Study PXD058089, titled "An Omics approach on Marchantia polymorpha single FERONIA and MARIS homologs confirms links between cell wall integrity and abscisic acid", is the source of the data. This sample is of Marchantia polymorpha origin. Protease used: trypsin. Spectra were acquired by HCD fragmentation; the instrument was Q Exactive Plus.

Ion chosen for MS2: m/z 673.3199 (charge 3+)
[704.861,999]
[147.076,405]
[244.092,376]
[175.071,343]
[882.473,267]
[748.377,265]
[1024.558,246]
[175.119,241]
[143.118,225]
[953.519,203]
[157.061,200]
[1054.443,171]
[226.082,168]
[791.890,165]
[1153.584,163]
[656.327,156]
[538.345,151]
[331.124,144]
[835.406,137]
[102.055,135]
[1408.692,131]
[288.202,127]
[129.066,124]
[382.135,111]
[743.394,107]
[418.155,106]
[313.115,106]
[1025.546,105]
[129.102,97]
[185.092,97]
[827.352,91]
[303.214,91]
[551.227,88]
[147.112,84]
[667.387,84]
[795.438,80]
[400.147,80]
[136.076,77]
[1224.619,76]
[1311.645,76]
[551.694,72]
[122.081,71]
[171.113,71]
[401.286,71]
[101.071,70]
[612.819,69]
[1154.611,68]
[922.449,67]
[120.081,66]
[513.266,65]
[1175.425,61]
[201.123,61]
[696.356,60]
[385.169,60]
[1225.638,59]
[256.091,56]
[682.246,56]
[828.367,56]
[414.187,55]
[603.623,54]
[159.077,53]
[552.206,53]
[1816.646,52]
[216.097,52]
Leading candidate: SSSSSSSPSAEAASQEHLLR (0.99)
Theoretical neutral mass: 2016.9348 Da; Mass error: +1.5 ppm; Intensity explained: 68%; Bonds covered: 17 of 19; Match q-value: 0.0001; From protein: BSD domain-containing protein (AXG93_473s1240, A0A176W3N6); Measured neutral mass: 2016.938 Da
Ion assignments: 175.12 [y1] | 288.20 [y2] | 401.29 [y3] | 538.35 [y4] | 667.39 [y5] | 795.44 [y6] | 882.47 [y7] | 953.52 [y8] | 1024.56 [y9] | 1153.58 [y10] | 1224.62 [y11] | 612.82 [y11^2+] | 1311.65 [y12] | 656.33 [y12^2+] | 1408.69 [y13] | 704.86 [y13^2+] | 748.38 [y14^2+] | 791.89 [y15^2+] | 835.41 [y16^2+] | 922.45 [y18^2+] | 175.07 [b2] | 696.36 [y13-NH3^2+] | 157.06 [b2-H2O] | 244.09 [b3-H2O] | 331.12 [b4-H2O] | 418.16 [b5-H2O] | 147.08 [a2] | 159.08 [int. SA] | 185.09 [int. SP] | 216.10 [int. SQ] | 385.17 [int. PSAE] | 101.07 [Q immonium] | 102.06 [E immonium]